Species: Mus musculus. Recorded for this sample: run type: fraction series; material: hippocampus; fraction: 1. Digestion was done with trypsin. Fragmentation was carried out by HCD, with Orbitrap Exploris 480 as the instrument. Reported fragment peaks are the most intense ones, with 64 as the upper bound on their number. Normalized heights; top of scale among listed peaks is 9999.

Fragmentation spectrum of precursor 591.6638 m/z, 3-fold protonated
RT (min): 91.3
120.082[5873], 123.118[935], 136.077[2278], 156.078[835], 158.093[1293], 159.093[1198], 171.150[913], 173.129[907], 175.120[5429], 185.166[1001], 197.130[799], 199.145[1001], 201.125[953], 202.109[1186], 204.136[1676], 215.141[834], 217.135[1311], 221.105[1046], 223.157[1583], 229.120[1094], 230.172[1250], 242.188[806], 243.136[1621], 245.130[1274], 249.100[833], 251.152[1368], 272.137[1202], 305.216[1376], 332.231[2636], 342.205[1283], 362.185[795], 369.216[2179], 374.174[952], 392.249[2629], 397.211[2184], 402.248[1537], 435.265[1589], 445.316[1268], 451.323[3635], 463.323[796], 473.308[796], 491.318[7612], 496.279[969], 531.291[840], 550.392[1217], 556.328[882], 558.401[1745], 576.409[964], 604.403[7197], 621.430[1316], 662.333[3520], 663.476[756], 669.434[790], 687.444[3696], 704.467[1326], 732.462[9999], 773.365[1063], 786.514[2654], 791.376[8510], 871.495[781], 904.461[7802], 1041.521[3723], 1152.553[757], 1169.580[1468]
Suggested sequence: [+304.2071]-SVLQHLEMELNR - 99%
Modifications: a TMTpro tag on the N-terminus
Chemical formula: C70[13C]7H130N20[15N]2O23S
Theoretical neutral mass: 1771.9575 Da
Mass error: +6.8 ppm
Intensity explained: 59%
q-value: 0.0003
Fragment assignments:
ion	m/z
y1-NH3	158.093
y1	175.120
int(LE-CO)	215.141
int(HL-CO)	223.157
int(LE)	243.136
int(HL)	251.152
y2-NH3	272.137
tag ion	305.216
int(LEM)	374.174
b1	392.249
y3	402.248
b5²⁺	435.265
a2	463.323
b2-H2O	473.308
b2	491.318
y4	531.291
b7²⁺	556.328
a3	576.409
b3	604.403
y5	662.333
a4	704.467
b4	732.462
y6-H2O	773.365
y6	791.376
y7	904.461
y8	1041.521
y9-NH3	1152.553
y9	1169.580